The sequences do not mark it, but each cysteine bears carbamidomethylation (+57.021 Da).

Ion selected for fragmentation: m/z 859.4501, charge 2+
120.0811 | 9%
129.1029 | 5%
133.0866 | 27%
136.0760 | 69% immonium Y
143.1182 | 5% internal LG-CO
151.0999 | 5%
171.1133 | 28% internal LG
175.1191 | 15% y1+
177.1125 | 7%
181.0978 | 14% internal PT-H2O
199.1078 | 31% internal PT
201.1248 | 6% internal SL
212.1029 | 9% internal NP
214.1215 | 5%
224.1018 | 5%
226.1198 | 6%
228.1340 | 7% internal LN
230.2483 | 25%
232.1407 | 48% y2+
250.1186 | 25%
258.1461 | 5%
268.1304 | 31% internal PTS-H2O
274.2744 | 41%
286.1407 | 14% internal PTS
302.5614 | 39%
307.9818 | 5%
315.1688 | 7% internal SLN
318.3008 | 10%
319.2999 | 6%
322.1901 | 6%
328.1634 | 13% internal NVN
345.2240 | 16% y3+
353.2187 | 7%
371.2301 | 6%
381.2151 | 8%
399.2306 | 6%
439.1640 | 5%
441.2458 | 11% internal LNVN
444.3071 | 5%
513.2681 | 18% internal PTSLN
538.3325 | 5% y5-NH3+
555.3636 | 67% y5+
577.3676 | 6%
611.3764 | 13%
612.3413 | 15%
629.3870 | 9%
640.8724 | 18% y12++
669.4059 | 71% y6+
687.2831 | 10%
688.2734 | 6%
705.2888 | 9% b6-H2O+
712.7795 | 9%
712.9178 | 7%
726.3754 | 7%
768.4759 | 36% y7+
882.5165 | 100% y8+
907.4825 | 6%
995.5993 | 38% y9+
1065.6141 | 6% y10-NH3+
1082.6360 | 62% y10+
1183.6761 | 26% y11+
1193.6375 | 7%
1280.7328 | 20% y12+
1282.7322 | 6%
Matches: {"[-17.0265]-QYYPTSLNVNPLLGR": "99%"}
Mods: cyclisation to pyroglutamate on the N-terminus
Error: +1.2 ppm
Matched intensity: 68%
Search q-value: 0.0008
Observed mass: 1716.886 Da
Stretches of unproven order: Q1-Y3, P11-L12

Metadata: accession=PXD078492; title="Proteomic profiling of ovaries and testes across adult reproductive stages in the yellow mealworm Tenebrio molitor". Biological source: Tenebrio molitor. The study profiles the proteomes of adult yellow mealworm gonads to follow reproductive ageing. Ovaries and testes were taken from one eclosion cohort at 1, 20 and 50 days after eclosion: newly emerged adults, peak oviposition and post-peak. The sample: material: ovary; time: 1 days post-eclosion. The protein sample was treated with trypsin for digestion. Which instrument and fragmentation? Q Exactive HF and HCD.